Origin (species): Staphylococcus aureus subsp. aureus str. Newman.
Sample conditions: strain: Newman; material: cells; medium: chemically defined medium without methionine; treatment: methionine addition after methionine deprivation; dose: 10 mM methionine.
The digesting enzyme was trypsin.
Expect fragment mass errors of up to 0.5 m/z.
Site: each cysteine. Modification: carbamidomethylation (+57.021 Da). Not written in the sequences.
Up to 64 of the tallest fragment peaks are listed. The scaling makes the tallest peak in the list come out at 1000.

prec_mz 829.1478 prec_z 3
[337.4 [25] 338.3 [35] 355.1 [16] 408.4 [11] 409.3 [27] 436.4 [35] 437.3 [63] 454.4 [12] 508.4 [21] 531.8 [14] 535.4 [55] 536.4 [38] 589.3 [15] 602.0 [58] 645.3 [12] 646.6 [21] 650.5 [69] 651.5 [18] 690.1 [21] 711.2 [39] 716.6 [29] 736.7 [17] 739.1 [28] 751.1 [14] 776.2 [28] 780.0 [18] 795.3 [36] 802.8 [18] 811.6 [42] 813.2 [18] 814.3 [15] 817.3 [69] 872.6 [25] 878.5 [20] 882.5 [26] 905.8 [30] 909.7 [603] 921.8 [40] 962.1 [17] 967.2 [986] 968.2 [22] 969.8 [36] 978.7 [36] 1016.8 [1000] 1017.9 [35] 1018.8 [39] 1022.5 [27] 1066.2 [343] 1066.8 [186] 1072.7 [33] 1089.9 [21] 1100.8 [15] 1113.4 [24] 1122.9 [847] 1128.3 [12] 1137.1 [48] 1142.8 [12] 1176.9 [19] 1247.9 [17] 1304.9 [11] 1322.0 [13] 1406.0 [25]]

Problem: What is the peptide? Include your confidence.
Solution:
1. QIIVVDPMLATGASAIEAITSLK[+8.0142]K[+8.0142] (almost certain, 99%)

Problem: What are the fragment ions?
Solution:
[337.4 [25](b3-H2O) 338.3 [35](b3-NH3) 355.1 [16](n/a) 408.4 [11](n/a) 409.3 [27](n/a) 436.4 [35](b4-H2O) 437.3 [63](b4-NH3) 454.4 [12](n/a) 508.4 [21](n/a) 531.8 [14](n/a) 535.4 [55](b5-H2O) 536.4 [38](n/a) 589.3 [15](n/a) 602.0 [58](n/a) 645.3 [12](n/a) 646.6 [21](n/a) 650.5 [69](b6-H2O) 651.5 [18](b6-H2O isotope) 690.1 [21](b14-H2O^2) 711.2 [39](n/a) 716.6 [29](n/a) 736.7 [17](n/a) 739.1 [28](y15^2) 751.1 [14](n/a) 776.2 [28](n/a) 780.0 [18](n/a) 795.3 [36](n/a) 802.8 [18](n/a) 811.6 [42](n/a) 813.2 [18](n/a) 814.3 [15](n/a) 817.3 [69](n/a) 872.6 [25](n/a) 878.5 [20](b8-H2O) 882.5 [26](n/a) 905.8 [30](n/a) 909.7 [603](y18^2) 921.8 [40](n/a) 962.1 [17](n/a) 967.2 [986](y19^2) 968.2 [22](n/a) 969.8 [36](n/a) 978.7 [36](n/a) 1016.8 [1000](y20^2) 1017.9 [35](n/a) 1018.8 [39](y9) 1022.5 [27](n/a) 1066.2 [343](y21^2) 1066.8 [186](n/a) 1072.7 [33](y10-NH3) 1089.9 [21](n/a) 1100.8 [15](n/a) 1113.4 [24](n/a) 1122.9 [847](y22^2) 1128.3 [12](n/a) 1137.1 [48](n/a) 1142.8 [12](n/a) 1176.9 [19](n/a) 1247.9 [17](n/a) 1304.9 [11](n/a) 1322.0 [13](n/a) 1406.0 [25](y14)]

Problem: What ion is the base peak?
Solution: m/z 1016.8 corresponds to y20^2, i.e. the last 20 residues (VDPMLATGASAIEAITSLKK), charge 2+.

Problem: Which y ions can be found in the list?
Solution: y9, y14, y15, y18, y19, y20, y21 and y22.

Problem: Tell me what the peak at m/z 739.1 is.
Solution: You are looking at y15^2 at m/z 739.1, which corresponds to the last 15 residues (ATGASAIEAITSLKK), charge 2+.

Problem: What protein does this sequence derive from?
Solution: Uracil phosphoribosyltransferase (upp, A6QIV6), residues 126 to 149.